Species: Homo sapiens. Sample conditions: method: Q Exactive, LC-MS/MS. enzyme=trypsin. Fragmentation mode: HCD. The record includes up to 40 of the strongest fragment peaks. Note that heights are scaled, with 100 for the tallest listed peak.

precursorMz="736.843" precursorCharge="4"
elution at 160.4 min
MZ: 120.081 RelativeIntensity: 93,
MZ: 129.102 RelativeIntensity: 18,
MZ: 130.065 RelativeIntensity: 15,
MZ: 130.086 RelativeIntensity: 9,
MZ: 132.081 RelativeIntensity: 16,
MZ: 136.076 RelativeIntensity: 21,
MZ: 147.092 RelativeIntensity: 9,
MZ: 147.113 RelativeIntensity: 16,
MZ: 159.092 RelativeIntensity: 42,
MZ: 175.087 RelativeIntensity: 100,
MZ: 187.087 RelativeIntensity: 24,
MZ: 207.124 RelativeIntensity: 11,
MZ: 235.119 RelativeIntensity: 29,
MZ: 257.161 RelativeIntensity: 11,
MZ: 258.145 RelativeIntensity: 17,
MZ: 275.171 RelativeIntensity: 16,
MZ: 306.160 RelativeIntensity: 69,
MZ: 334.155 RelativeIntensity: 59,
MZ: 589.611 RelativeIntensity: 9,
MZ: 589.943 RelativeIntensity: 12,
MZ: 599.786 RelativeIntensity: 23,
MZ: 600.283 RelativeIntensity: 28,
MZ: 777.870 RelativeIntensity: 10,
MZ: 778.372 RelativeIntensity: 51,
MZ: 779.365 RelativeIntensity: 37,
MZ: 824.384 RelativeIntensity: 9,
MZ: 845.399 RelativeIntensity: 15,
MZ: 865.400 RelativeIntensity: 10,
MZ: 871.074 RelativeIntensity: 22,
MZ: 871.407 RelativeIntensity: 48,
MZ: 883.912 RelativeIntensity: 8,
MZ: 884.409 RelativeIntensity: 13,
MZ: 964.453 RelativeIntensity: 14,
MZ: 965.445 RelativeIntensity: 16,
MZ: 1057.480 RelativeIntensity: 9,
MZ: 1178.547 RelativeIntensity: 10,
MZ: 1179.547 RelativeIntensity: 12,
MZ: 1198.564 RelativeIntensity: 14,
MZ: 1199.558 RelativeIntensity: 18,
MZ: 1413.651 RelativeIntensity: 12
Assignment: FWANFARNGNPN(+0.98)GEGLPHWPEYNQK (0.85); else anything else (0.15)
Mods: deamidation on N12; Calculated monoisotopic mass: 2943.3477 Da; Matched intensity: 72%; Organism: Homo sapiens; Order taken from the database: F1-W2, A3-N10, P11-N12, G13-L16, P17-H18, P20-N23
Matched peaks: 147.113: y1 +K | 275.171: y2 +Q | 778.372: y6 | 964.453: y7 +W | 1198.564: y9 +PH | 599.786: y9^2+ | 777.870: y13^2+ | 883.912: y15^2+ +PN(+0.98) | 589.611: y15^3+ | 871.074: y23^3+ | 334.155: b2 +FW | 1178.547: b10 | 129.102: y1-H2O | 130.086: y1-NH3 | 257.161: y2-H2O | 258.145: y2-NH3 | 306.160: a2 | 207.124: int PH-CO | 235.119: int PH | 120.081: immonium F | 136.076: immonium Y | 159.092: immonium W | 589.943: y15^3+ 13C | 600.283: y9^2+ 13C | 871.407: y23^3+ 13C | 884.409: y15^2+ 13C | 1179.547: b10 13C | 1199.558: y9 13C